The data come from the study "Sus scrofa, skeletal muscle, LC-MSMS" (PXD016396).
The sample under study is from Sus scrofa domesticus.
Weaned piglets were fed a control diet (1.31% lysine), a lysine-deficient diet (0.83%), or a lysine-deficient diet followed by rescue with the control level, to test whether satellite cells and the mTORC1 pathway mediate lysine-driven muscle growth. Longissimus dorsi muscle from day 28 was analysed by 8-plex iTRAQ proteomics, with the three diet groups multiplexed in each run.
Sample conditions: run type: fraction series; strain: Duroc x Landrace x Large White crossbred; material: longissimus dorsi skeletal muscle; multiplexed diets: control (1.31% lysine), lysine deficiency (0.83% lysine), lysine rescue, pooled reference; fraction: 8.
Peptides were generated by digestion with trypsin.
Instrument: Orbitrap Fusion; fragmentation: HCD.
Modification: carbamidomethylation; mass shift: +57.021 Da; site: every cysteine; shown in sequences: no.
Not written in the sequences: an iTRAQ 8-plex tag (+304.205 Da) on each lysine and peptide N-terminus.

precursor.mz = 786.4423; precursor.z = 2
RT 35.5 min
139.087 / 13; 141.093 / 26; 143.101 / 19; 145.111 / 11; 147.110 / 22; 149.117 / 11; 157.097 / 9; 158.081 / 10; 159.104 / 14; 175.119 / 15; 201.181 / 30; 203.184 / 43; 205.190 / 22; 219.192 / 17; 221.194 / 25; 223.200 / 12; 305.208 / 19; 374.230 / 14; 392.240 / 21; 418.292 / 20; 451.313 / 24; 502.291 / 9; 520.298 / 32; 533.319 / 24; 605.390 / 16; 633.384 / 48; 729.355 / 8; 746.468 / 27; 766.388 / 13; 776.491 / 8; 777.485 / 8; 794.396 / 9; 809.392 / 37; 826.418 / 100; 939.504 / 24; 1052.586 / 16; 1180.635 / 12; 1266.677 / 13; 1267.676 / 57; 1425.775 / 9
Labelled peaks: y1 175.119, b1 392.240, b2-H2O 502.291, b2 520.298, a3 605.390, b3 633.384, y6 729.355, b4 746.468, y7-NH3 809.392, y7 826.418, y8 939.504, y9 1052.586, y10 1180.635, b9-NH3 1266.677
Assignment: SQLLPPTQNNR - 99%
Theoretical neutral mass: 1570.8734 Da
Intensity explained: 44%
Observed mass: 1570.870 Da